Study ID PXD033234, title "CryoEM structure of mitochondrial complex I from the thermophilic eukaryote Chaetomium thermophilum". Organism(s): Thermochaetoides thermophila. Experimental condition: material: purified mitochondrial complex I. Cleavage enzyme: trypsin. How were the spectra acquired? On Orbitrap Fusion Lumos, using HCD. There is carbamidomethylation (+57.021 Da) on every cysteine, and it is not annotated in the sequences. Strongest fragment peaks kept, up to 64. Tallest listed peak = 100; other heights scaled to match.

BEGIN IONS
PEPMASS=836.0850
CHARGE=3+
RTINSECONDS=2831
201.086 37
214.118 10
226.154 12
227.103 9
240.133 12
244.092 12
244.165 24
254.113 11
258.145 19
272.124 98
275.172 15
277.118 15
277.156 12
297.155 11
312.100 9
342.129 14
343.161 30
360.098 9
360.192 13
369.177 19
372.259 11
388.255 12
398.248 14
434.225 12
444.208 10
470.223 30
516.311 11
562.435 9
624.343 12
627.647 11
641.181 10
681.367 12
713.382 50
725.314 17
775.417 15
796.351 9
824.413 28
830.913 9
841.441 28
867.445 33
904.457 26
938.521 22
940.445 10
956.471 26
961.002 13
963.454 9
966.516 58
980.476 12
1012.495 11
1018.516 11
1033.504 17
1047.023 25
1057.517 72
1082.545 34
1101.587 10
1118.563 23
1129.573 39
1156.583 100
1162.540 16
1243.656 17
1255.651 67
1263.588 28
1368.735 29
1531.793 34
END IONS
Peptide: AAEAAGDLFEYLVVTDQPEDKPK - 98%
Calculated monoisotopic mass: 2505.2275 Da | Mass error: +2.3 ppm | Backbone bonds with an ion: 16 of 22 | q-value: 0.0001 | Source protein: Uncharacterized protein (CTHT_0024800, G0S5M5) | Location: 301-323 | Protein's organism: Chaetomium thermophilum | Stretches of unproven order: A1-E3, F9-E10, P18-D20, P22-K23
Fragment assignments: 201.086 AE internal | 226.154 y_2-H2O+ | 227.103 PE internal | 244.092 DQ internal | 244.165 y_2+ | 254.113 b_3-H2O+ | 272.124 b_3+ | 277.118 FE internal | 277.156 YL internal | 342.129 PED internal | 343.161 b_4+ | 372.259 y_3+ | 444.208 VTDQ internal | 470.223 y_8-NH3++ | 713.382 y_6+ | 824.413 y_7-NH3+ | 841.441 y_7+ | 904.457 y_15++ | 956.471 y_8+ | 961.002 y_16++ | 1018.516 y_17++ | 1047.023 y_18++ | 1057.517 y_9+ | 1082.545 y_19++ | 1156.583 y_10+ | 1255.651 y_11+ | 1368.735 y_12+ | 1531.793 y_13+
Another precursor seems to contribute: RQLPEGWVYLTEEEMQQLQK, 3+, precursor 835.75. Ions: 275.172 y_2+ | 388.255 y_3+ | 398.248 b_3+ | 516.311 y_4+ | 624.343 b_5+ | 681.367 b_6+ | 775.417 y_6+ | 867.445 b_7+ | 966.516 b_8+ | 1033.504 y_8+ | 1129.573 b_9+ | 1162.540 y_9+ | 1263.588 y_10+